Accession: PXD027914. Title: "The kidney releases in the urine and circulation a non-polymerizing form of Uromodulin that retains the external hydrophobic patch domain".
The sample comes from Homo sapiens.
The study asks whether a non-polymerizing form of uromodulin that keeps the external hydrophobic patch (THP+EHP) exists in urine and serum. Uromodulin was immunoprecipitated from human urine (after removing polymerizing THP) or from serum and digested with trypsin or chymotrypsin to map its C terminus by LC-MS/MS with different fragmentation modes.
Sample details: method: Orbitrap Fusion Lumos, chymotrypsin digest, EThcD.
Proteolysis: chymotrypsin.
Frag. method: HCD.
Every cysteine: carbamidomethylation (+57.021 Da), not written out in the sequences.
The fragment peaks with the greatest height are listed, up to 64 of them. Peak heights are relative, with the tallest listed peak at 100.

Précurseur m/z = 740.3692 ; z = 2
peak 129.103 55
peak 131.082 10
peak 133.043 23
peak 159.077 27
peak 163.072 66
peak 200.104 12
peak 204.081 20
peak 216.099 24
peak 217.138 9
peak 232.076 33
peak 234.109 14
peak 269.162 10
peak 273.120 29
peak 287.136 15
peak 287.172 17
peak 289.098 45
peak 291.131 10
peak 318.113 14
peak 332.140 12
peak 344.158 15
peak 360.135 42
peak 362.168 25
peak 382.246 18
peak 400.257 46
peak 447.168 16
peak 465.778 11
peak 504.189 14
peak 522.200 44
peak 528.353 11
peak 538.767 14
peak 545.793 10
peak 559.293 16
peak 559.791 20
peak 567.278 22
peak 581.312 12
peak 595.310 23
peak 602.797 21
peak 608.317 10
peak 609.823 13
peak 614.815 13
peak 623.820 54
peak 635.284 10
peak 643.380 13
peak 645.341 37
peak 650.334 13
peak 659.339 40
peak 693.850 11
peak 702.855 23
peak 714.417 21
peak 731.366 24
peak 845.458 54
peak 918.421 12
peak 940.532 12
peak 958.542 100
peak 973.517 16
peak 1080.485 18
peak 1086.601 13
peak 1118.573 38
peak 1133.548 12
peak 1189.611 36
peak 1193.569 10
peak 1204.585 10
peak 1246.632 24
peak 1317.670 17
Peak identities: 163.07 y2 +SG | 234.11 y3 +A | 291.13 y4 +G | 362.17 y5 +A | 522.20 y6 +C | 635.28 y7 +I | 1080.49 y11 | 1193.57 y12 +I | 159.08 b2 +GT | 287.17 b3 +K | 400.26 b4 +I | 528.35 b5 +K | 643.38 b6 +D | 714.42 b7 +A | 845.46 b8 +M | 958.54 b9 +I | 1118.57 b10 +C | 559.79 b10 2+ | 1189.61 b11 +A | 595.31 b11 2+ | 1246.63 b12 +G | 623.82 b12 2+ | 1317.67 b13 +A | 659.34 b13 2+ | 702.86 b14 2+ +S | 216.10 y3-H2O | 273.12 y4-H2O | 344.16 y5-H2O | 504.19 y6-H2O | 269.16 b3-H2O | 382.25 b4-H2O | 940.53 b9-H2O | 614.82 b12-H2O 2+ | 650.33 b13-H2O 2+ | 693.85 b14-H2O 2+ | 131.08 a2 | 731.37 prec-H2O 2+ | 200.10 int. AGA | 204.08 int. CA-CO | 232.08 int. CA | 287.14 int. AGAS | 289.10 int. CAG | 318.11 int. DAM | 360.14 int. CAGA | 133.04 imm(C(cam))
Assignment: GTKIKDAMICAGASG
Conf.: 99%
Mods: only the fixed ones; Formula: C60H106N18O21S2; Calculated monoisotopic mass: 1478.7221 Da; Precursor error: +1.2 ppm; Intensity explained: 78%; Organism: Bos taurus; Precursor neutral mass: 1478.724 Da; Termini: one end was not made by the enzyme; Order taken from the database: G1-T2